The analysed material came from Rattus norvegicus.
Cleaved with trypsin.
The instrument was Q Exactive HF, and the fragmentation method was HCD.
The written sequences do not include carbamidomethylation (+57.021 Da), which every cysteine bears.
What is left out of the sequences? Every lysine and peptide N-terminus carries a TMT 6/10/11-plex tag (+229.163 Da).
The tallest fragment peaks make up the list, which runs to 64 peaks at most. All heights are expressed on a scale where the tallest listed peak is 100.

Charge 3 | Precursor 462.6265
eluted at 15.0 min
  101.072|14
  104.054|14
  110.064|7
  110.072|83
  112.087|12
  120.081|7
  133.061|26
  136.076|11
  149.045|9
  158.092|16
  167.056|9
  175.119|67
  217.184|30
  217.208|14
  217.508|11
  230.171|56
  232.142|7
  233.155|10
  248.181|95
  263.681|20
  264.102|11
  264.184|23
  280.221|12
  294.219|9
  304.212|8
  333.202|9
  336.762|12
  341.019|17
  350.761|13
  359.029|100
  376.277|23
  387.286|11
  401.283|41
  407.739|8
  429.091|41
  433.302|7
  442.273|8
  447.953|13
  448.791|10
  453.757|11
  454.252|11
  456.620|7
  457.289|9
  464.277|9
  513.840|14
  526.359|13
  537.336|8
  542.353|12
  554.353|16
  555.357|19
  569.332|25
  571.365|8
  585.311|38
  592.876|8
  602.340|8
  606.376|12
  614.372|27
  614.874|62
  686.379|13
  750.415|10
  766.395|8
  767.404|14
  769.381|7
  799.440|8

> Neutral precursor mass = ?
1384.858 Da, the result of (m/z minus 1.00728) times 3.

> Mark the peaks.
[(175.119, "y1"), (230.171, "cleaved tag"), (401.283, "b3 2+"), (585.311, "y5"), (158.092, "y1-NH3"), (101.072, "imm Q"), (513.840, "b5 2+"), (350.761, "b2 2+"), (112.087, "imm R-NH3"), (606.376, "b7 2+"), (542.353, "b6 2+"), (294.219, "b1 2+"), (799.440, "y7"), (456.620, "prec-H2O 3+")]

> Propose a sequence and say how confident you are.
* KLTPQGQR, confident, 99%

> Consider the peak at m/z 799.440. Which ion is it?
m/z 799.440 is labelled y7, which refers to the last 7 residues (LTPQGQR), charge 1+.

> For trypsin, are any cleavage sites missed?
Yes; the enzyme missed 1, after K1.

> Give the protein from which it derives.
Small ribosomal subunit protein eS19 (Rps19, P17074), residues 122 to 129; the same sequence is also encoded elsewhere (other genes: 8).

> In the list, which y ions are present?
y1, y5 and y7.